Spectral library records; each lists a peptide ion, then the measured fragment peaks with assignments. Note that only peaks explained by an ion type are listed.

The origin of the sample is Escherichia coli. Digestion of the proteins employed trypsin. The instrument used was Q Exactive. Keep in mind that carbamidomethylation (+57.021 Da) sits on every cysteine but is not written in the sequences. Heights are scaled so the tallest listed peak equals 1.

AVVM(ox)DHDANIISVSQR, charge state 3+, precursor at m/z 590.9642
143.1178 0.308 <a2>
158.0923 0.066 <y1-NH3>
159.1123 0.057 <int SV-CO>
171.1125 0.163 <b2>
175.1188 0.286 <y1>
183.1134 0.019 <int IS-H2O>
187.1070 0.044 <int SV>
201.1229 0.030 <int IS>
216.0978 0.059 <int SQ>
253.0929 0.027 <int DH>
270.1810 0.024 <b3>
303.1772 0.025 <y2>
373.1821 0.076 <y3-NH3>
390.2086 0.154 <y3>
438.1721 0.024 <int HDAN>
489.2777 0.165 <y4>
558.2969 0.022 <y5-H2O>
559.2865 0.021 <y5-NH3>
576.3094 1.000 <y5>
671.3835 0.020 <y6-H2O>
689.3927 0.355 <y6>
784.3270 0.033 <b7>
802.4764 0.032 <y7>
855.3676 0.058 <b8>
905.4144 0.054 <b9-CH4SO>
916.5242 0.021 <y8>
941.4154 0.020 <a9>
969.4071 0.330 <b9>
987.5629 0.011 <y9>
1018.5011 0.048 <b10-CH4SO>
1054.4968 0.029 <a10>
1082.4924 0.134 <b10>
Conf.: confident

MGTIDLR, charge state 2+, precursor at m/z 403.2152
74.0606 0.137 <immonium T>
86.0969 0.247 <immonium L/I>
104.0531 1.000 <immonium M>
141.0657 0.060 <int GT-H2O>
158.0923 0.032 <y1-NH3>
159.0764 0.078 <int GT>
161.0737 0.042 <a2>
175.1186 0.086 <y1>
189.0689 0.088 <b2>
201.1235 0.024 <int ID-CO>
229.1174 0.014 <int ID>
271.1755 0.014 <y2-NH3>
288.2022 0.428 <y2>
290.1157 0.037 <b3>
516.3123 0.046 <y4>
617.3644 0.041 <y5>
656.3694 0.034 <y6-H2O>
674.3812 0.148 <y6>
Conf.: confident